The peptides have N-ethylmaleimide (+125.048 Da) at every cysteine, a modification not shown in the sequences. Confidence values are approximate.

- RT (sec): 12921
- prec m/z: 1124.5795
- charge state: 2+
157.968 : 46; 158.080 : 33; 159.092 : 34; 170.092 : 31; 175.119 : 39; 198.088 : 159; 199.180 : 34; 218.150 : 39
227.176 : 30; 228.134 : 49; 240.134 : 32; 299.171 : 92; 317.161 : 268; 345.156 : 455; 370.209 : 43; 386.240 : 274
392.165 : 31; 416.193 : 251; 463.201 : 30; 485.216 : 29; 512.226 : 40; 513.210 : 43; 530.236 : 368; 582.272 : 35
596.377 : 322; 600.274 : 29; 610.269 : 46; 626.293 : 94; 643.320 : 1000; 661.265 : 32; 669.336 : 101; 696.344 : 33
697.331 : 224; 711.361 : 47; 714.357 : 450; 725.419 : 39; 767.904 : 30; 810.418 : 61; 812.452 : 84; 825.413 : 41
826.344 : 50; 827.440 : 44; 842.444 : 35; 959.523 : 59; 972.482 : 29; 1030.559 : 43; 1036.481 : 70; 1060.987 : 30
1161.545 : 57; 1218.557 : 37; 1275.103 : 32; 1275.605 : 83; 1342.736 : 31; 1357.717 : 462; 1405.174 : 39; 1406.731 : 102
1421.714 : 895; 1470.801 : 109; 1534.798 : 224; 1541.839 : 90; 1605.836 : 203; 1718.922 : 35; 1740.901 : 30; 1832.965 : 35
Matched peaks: a2+ = 170.092, b2+ = 198.088, y2+ = 218.150, int. NL = 228.134, int. PAA = 240.134, int. ANL = 299.171, a3+ = 317.161, b3+ = 345.156, int. ANLA = 370.209, y4+ = 386.240, int. PFM[+15.9949] = 392.165, b4+ = 416.193, int. PFM[+15.9949]A = 463.201, b5-H2O+ = 512.226, b5-NH3+ = 513.210, b5+ = 530.236, y6+ = 596.377, int. PFM[+15.9949]AF = 610.269, b6-NH3+ = 626.293, b6+ = 643.320, b7-H2O+ = 696.344, b7-NH3+ = 697.331, y13++ = 711.361, b7+ = 714.357, y7+ = 725.419, y14++ = 767.904, b8-NH3+ = 810.418, y8+ = 812.452, b8+ = 827.440, y9+ = 959.523, y10+ = 1030.559, y13-CH4SO+ = 1357.717, y13+ = 1421.714, y14-CH4SO+ = 1470.801, y14+ = 1534.798, y15-CH4SO+ = 1541.839, y15+ = 1605.836, y16+ = 1718.922, y17+ = 1832.965
Likeliest peptide: [+26.0157]-NGFANLALPFM[+15.9949]AFSEPLPAAK
Reliability: favoured
Neutral mass: 2247.144 Da

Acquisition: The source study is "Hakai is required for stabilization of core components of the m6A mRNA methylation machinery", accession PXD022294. Organism(s): Drosophila melanogaster. Conditions of this sample: strain: S2R+; material: cells; genotype: control knockdown (lacZ dsRNA). Protein digestion was performed with trypsin. Fragmentation was carried out by HCD, with Q Exactive Plus as the instrument.